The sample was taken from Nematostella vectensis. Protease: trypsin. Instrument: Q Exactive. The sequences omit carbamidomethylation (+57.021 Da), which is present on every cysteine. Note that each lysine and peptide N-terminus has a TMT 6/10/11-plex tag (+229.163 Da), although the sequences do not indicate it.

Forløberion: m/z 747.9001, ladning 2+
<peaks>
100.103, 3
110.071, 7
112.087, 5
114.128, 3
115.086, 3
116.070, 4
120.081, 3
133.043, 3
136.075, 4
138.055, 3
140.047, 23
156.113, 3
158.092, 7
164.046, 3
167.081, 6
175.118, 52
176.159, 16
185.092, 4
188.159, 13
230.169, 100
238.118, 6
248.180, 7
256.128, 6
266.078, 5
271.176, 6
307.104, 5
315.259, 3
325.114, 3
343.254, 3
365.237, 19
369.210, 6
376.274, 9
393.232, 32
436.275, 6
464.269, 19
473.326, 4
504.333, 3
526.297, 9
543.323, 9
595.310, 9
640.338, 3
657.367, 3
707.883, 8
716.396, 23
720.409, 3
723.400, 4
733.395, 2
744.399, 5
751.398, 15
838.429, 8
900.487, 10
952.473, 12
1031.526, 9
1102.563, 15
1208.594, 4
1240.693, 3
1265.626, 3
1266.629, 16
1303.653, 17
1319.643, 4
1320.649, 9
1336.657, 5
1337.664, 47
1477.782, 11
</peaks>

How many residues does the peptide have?
A total of 12 residues.

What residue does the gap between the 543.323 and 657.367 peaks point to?
The interval measures 114.044 and matches asparagine (N), residue mass 114.043.

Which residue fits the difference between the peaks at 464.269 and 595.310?
The gap amounts to 131.041; the matching residue is methionine (M) at residue mass 131.040.

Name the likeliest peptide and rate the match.
YAMGVSNPSALR 99%

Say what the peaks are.
y(1) (175.118), y(5) (543.323), y(6) (657.367), y(7) (744.399), y(9) (900.487), y(10) (1031.526), y(11) (1102.563), b(1) (393.232), b(2) (464.269), b(3) (595.310), b(5) (751.398), b(6) (838.429), b(7) (952.473), y(1)-NH3 (158.092), y(2)-NH3 (271.176), y(5)-NH3 (526.297), y(6)-NH3 (640.338), b(5)-H2O (733.395), b(11)-NH3 (1303.653), a(1) (365.237), a(2) (436.275), a(5) (723.400), internal PS-H2O (167.081), internal PS (185.092), internal PSA-H2O (238.118), internal PSA (256.128), internal PSAL (369.210), R-NH3 immonium (112.087), Y immonium (136.075), cleaved tag (230.169)

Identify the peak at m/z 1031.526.
m/z 1031.526 is due to y(10), that is, the last 10 residues (MGVSNPSALR), charge 1+.